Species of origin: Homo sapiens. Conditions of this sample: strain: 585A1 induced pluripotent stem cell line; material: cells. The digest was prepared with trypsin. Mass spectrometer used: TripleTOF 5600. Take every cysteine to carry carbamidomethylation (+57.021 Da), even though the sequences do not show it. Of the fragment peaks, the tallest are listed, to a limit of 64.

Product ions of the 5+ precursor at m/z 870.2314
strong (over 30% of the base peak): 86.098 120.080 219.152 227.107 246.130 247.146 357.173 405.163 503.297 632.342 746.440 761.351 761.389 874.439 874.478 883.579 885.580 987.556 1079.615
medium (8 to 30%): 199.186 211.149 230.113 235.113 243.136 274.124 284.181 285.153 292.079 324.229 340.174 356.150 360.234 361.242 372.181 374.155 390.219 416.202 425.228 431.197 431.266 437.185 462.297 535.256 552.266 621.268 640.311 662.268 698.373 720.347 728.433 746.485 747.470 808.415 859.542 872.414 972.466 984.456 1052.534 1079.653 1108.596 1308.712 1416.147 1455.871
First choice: FVLAPSATPAEAFIQHDETRDHVEVCPDAGVIIEELSQR (tentative)
Precursor neutral mass: 4346.121 Da
Ions assigned: 874.478 = y(7) | 987.556 = y(8) | 247.146 = b(2) | 219.152 = a(2) | 761.389 = y(6) | 86.098 = immonium L/I | 120.080 = immonium F | 632.342 = y(5) | 503.297 = y(4) | 360.234 = b(3) | 390.219 = y(3) | 431.266 = b(4) | 372.181 = int(IEE) | 808.415 = y(21)^3+